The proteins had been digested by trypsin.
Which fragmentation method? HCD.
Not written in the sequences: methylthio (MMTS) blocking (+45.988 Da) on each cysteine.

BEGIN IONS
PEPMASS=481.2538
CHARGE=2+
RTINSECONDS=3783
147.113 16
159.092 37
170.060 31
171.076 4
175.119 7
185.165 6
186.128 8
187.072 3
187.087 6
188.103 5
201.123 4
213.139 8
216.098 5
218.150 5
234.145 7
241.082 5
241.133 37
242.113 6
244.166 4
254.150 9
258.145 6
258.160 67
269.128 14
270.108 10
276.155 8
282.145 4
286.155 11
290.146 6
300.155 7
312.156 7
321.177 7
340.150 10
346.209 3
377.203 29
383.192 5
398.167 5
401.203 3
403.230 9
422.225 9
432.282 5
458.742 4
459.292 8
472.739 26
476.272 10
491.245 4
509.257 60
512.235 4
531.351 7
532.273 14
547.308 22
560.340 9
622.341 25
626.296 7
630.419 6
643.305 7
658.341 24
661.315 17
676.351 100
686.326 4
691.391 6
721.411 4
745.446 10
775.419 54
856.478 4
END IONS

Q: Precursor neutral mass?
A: In daltons, 960.493, from (m/z − 1.00728) × 2.

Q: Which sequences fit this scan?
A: WVEAVTEK - firm, 99%

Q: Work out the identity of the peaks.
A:
y1: 147.113
immonium W: 159.092
internal VT: 201.123
y2-18: 258.145
a2: 258.160
y2: 276.155
internal VEA-18: 282.145
b2: 286.155
internal VEA: 300.155
y3: 377.203
internal EAVT: 401.203
precursor-17^2: 472.739
y4: 476.272
y5: 547.308
y6-18: 658.341
y6: 676.351
y7: 775.419

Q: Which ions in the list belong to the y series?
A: y1, y2, y3, y4, y5, y6 and y7.

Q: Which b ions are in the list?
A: b2.